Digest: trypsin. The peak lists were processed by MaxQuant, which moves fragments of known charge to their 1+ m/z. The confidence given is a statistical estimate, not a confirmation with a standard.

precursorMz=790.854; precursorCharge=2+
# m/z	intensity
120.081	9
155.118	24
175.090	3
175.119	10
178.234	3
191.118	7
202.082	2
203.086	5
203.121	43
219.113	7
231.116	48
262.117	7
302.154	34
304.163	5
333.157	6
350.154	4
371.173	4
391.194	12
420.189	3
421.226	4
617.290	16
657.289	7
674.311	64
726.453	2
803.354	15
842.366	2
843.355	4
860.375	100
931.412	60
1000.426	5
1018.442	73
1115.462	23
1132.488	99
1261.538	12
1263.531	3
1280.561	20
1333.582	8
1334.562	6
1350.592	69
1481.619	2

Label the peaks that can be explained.
immonium F (120.08) | int MA-CO (175.09) | y1 (175.12) | int AF-CO (191.12) | int NS (202.08) | int MA (203.09) | a2 (203.12) | int AF (219.11) | b2 (231.12) | int FN (262.12) | b3 (302.15) | y2 (304.16) | int AFN (333.16) | int MAF (350.15) | y3 (391.19) | int AFNS (420.19) | y5 (617.29) | y6-NH3 (657.29) | y6 (674.31) | y7 (803.35) | y8-H2O (842.37) | y8-NH3 (843.36) | y8 (860.38) | y9 (931.41) | y10-H2O (1000.43) | y10 (1018.44) | y11-NH3 (1115.46) | y11 (1132.49) | y12-H2O (1261.54) | y13 (1350.59)

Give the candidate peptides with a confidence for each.
VMAFNSAGEGPESER (prob. 99%)

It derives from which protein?
SFRICE_009133 (SFRICE_009133, A0A2H1VT68, Spodoptera frugiperda), residues 3282 to 3296; it is shared, with other genes numbering 2.